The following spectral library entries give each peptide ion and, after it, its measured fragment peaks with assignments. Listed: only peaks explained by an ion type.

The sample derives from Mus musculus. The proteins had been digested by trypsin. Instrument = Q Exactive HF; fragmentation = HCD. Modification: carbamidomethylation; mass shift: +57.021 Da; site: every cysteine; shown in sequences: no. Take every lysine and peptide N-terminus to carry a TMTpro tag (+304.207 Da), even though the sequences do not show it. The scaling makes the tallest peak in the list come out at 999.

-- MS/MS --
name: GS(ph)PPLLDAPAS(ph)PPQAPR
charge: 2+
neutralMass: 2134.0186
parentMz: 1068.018
m/z,Height,assignment
175.119,82,y1
226.119,36,int(PQ)
255.145,54,y2-NH3
272.172,91,y2
297.156,40,int(PQA)
305.214,54,cleaved tag
323.172,50,int(PPQ)
334.241,32,a1
343.209,39,y3
362.236,155,b1
394.209,99,int(PPQA)
421.281,24,int(PPLL)
431.258,805,b2-H3PO4
528.310,100,b3-H3PO4
536.309,49,int(PPLLD)
568.321,56,y5
648.347,68,y6-NH3
665.374,999,y6
734.396,34,y7-H3PO4
738.448,76,b5-H3PO4
805.432,32,y8-H3PO4
851.533,45,b6-H3PO4
902.485,124,y9-H3PO4
966.560,154,b7-H3PO4
973.523,462,y10-H3PO4
1037.597,67,b8-H3PO4
1088.552,56,y11-H3PO4
1411.769,34,y14-H3PO4
1508.823,168,y15-H3PO4
Posterior probability: 99%

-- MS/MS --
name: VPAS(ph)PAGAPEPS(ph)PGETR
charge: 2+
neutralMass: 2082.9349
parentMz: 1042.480
m/z,Height,assignment
158.093,26,y1-NH3
175.119,65,y1
226.119,25,int(PAG)
227.103,41,int(PE)
259.140,22,y2-NH3
276.167,172,y2
284.125,23,int(PGE)
297.156,17,int(PAGA)
305.215,306,cleaved tag
376.288,539,a1
404.283,999,b1
541.274,29,y5-H2O
542.258,22,y5-NH3
559.284,351,y5
572.374,34,b3
641.395,139,b4-H3PO4
725.359,471,y7-H3PO4
951.455,167,y9-H3PO4
1022.491,30,y10-H3PO4
1079.513,63,y11-H3PO4
1247.604,169,y13-H3PO4
Posterior probability: 99%